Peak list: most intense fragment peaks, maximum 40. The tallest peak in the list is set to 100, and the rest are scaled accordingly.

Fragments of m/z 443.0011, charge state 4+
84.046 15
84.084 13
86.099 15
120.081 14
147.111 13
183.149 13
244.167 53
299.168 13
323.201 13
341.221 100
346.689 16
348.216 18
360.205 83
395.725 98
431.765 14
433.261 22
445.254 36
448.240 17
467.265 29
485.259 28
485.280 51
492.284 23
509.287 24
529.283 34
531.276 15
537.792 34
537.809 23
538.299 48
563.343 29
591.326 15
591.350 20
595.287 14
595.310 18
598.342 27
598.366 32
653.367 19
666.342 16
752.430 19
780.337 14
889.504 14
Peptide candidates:
1. RTPHVQAVQGPLGSPPK, 0.99
Precursor mass error: +0.5 ppm | Matched intensity: 67% | Bonds covered: 12 of 16 | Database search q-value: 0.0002
Labelled peaks: y3 341.221 | b7++ 395.725 | b6++ 360.205 | y2 244.167 | y5 485.280 | y16+++ 538.299 | b8++ 445.254 | b10-NH3++ 529.283 | b10++ 537.792 | y6 598.366 | y5-H2O 467.265 | a5 563.343 | b9++ 509.287 | y8 752.430 | immonium Q-NH3 84.046 | b5 591.326 | immonium L/I 86.099 | b8 889.504 | y1 147.111

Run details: The sample was taken from Homo sapiens. Peptides were identified with three search engines combined by a search-engine-independent score at 1% false discovery rate. Runs appear to be repeated analyses of one cell line without experimental groups. Conditions of this sample: strain: TIG-120; material: dermal fibroblast cells. The proteins had been digested by trypsin. MS instrument: TripleTOF 5600.